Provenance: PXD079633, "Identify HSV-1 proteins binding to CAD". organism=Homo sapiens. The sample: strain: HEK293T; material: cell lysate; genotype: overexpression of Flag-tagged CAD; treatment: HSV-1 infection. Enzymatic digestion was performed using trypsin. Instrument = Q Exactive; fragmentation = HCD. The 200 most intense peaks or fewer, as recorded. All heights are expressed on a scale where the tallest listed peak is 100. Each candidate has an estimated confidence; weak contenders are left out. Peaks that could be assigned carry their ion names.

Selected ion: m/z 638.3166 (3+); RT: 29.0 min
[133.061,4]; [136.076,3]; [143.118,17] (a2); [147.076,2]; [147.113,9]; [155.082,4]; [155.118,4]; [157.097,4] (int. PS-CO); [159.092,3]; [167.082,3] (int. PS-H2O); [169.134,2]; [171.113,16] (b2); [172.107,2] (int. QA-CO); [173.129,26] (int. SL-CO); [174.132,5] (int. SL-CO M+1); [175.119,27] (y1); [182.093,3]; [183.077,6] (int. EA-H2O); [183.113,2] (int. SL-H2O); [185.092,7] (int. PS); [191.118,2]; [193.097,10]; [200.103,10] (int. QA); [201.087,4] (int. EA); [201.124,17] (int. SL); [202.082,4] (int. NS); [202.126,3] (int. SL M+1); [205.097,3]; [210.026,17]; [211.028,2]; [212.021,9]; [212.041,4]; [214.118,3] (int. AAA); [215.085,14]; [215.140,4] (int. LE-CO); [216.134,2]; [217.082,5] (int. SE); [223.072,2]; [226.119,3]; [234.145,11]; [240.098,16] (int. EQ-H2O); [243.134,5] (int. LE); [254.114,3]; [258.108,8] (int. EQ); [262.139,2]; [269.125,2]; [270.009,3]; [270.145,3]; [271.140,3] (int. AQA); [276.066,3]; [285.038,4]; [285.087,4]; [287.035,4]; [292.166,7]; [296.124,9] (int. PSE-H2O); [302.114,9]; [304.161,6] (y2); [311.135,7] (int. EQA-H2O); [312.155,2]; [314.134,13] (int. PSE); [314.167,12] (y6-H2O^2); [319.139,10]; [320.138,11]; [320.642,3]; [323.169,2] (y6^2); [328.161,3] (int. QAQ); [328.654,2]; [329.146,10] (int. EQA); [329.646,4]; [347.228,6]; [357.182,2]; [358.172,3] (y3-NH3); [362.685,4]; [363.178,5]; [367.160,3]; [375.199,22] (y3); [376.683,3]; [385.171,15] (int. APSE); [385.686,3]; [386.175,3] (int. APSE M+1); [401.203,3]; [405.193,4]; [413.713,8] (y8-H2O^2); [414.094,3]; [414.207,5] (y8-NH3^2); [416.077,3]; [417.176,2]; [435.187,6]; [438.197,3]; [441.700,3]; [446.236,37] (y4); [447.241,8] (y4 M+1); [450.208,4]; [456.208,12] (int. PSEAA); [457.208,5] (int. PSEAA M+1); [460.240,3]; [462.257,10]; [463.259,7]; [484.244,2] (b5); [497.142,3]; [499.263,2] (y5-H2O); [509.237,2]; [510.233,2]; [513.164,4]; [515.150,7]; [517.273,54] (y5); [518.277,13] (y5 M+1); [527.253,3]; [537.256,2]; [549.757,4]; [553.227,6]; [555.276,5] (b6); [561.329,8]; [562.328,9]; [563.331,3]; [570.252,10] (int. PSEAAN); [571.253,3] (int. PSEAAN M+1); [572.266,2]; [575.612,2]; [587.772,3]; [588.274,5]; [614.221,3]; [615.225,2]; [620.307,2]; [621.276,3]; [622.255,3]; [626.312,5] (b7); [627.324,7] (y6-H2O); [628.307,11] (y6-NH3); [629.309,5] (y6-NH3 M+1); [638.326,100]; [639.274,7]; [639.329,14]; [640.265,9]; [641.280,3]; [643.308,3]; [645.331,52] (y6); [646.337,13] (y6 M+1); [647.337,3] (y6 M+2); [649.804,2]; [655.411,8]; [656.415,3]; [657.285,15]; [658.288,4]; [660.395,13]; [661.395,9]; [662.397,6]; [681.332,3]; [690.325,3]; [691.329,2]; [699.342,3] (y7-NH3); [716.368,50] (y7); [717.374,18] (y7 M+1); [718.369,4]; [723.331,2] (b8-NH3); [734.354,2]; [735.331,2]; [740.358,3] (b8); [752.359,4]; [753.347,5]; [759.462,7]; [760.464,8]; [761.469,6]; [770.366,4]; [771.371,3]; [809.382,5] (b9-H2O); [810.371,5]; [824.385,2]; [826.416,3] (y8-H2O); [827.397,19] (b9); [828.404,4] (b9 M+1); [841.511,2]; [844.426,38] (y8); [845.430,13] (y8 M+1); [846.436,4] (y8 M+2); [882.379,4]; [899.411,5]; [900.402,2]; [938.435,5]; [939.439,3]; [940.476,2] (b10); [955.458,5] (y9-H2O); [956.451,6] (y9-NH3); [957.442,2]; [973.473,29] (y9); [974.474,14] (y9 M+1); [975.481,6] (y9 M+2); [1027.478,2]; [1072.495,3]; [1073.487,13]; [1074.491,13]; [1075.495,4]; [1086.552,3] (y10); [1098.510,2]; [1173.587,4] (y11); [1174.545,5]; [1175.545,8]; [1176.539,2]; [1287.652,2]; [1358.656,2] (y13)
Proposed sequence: VAPSEAANSLEQAQAAAER (99%)
Modified residues: none
Precursor mass error: -0.3 ppm
Explained intensity: 54%
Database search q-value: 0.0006
Protein: Multifunctional protein CAD (CAD, P27708)
Location: 529-547
Species: Homo sapiens